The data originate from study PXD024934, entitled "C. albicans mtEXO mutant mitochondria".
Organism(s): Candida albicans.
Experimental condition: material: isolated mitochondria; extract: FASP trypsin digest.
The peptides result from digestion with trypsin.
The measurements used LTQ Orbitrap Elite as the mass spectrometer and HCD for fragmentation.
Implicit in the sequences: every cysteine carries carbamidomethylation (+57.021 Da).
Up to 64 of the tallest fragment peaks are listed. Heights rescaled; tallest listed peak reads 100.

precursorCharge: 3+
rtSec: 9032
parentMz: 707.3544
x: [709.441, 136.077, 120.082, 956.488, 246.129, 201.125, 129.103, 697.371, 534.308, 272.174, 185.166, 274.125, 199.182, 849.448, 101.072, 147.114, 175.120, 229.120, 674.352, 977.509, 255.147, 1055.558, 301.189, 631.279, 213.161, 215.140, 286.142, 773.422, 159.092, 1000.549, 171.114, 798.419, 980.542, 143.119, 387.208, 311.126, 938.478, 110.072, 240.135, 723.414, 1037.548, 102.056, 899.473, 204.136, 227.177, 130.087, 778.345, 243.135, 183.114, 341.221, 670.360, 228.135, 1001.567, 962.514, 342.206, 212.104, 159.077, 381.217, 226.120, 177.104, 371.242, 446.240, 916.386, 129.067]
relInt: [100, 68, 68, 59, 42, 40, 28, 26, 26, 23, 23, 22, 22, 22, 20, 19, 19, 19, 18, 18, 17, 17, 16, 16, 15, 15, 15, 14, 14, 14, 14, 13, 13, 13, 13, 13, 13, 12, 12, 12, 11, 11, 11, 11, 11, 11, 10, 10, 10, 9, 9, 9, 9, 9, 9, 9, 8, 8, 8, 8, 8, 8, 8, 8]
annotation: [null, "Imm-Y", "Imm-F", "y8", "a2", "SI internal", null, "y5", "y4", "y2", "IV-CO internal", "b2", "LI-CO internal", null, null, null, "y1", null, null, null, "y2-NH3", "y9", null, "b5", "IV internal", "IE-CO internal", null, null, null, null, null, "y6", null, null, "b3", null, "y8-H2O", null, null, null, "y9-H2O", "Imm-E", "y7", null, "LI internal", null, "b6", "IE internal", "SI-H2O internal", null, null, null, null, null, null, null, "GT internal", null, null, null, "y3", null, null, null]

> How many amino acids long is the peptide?
The peptide has 18 residues.

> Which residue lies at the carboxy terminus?
The residue is arginine (R).

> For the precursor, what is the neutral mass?
Computed: 2119.041 Da. Method: (m/z − 1.00728) × 3.

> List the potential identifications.
1) CLIEDFSSIVGTTYYVPR (secure, 99%)

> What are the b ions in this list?
b2, b3, b5 and b6.